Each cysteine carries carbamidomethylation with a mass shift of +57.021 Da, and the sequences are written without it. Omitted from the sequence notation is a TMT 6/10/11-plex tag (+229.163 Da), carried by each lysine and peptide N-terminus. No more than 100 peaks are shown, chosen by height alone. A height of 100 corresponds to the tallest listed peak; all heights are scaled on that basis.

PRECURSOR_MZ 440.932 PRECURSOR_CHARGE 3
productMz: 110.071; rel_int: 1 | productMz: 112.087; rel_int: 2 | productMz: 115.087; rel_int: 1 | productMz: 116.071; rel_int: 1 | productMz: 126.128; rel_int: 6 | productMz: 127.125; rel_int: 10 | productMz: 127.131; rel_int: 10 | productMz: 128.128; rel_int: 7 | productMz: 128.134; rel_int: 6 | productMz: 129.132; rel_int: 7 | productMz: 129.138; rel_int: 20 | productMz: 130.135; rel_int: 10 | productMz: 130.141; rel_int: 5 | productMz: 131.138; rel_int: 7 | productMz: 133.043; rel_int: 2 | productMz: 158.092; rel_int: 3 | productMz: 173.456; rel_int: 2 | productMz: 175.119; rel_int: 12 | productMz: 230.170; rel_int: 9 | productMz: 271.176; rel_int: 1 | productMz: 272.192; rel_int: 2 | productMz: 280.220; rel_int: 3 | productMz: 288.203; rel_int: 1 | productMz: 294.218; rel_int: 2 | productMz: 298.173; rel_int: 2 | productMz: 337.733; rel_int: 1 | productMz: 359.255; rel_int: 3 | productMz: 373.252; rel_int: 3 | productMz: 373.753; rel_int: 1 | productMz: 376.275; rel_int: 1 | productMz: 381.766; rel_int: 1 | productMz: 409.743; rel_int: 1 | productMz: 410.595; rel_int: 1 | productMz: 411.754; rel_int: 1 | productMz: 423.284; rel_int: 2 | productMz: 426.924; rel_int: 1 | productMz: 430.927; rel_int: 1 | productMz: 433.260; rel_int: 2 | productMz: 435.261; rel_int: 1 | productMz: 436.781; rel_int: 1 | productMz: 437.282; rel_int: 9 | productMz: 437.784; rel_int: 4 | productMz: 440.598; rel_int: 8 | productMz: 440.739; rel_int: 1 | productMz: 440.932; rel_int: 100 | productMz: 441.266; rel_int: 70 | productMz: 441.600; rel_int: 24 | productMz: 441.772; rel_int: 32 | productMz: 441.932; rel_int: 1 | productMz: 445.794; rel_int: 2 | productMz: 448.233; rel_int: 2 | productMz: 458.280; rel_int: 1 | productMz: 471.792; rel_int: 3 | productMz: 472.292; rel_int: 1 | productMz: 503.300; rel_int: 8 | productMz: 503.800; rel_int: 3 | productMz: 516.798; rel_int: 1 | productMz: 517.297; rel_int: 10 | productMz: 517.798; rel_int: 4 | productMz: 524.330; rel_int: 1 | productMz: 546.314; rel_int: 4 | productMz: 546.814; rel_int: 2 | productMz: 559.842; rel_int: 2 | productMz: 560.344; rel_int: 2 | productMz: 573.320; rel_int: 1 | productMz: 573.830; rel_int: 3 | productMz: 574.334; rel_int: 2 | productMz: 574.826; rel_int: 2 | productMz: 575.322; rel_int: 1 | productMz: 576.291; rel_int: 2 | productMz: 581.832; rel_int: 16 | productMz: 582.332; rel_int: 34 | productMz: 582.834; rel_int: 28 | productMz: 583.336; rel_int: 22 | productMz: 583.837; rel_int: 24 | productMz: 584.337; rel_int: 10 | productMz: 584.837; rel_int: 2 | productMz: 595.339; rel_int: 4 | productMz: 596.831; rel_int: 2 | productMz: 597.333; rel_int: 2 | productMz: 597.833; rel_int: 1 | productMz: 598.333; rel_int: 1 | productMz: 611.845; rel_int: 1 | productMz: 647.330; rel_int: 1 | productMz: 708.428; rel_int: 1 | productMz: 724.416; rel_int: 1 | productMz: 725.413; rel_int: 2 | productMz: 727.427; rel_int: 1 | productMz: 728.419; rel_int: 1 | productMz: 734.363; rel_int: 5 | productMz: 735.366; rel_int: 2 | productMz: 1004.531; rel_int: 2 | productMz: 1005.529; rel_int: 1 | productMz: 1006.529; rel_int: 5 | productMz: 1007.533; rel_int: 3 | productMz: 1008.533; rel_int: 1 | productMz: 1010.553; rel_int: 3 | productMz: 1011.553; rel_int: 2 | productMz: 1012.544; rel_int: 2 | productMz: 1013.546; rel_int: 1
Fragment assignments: y1 = 175.119, y2 = 288.203, y3 = 448.233, y4 = 576.291, y5 = 647.330, y6 = 734.363, b1(2+) = 294.218, b2(2+) = 337.733, b3(2+) = 373.252, b4(2+) = 437.282, b5(2+) = 517.297, y1-NH3 = 158.092, y2-NH3 = 271.176, p-NH3(3+) = 435.261, p(3+) = 440.932, imm. R-NH3 = 112.087, imm. C(cam) = 133.043, intact tag = 230.170, reporter = 126.128, reporter = 127.125, reporter = 127.131, reporter = 128.128, reporter = 128.134, reporter = 129.132, reporter = 129.138, reporter = 130.135, reporter = 130.141, reporter = 131.138, b3(2+)+i = 373.753, b4(2+)+i = 437.784, p(3+)+i = 441.266, p(3+)+2i = 441.600, p(3+)+3i = 441.932, b5(2+)+i = 517.798, y6+i = 735.366
Candidates, best first:
1. KSAQCLR - 0.99
PTMs: only the fixed ones
Chemical formula: C50[13C]8H103N15[15N]2O15S
Share of listed intensity explained: 56%
Cleavages seen: 6 of 6
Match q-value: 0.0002
Protein: Antileukoproteinase (SLPI, P03973)
Precursor neutral mass: 1319.774 Da

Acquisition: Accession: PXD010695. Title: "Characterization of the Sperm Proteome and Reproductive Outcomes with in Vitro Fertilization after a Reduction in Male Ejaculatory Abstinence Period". The sample was sourced from Homo sapiens. The peptides come from proteins digested with trypsin. MS/MS on Orbitrap Fusion, fragmentation by HCD.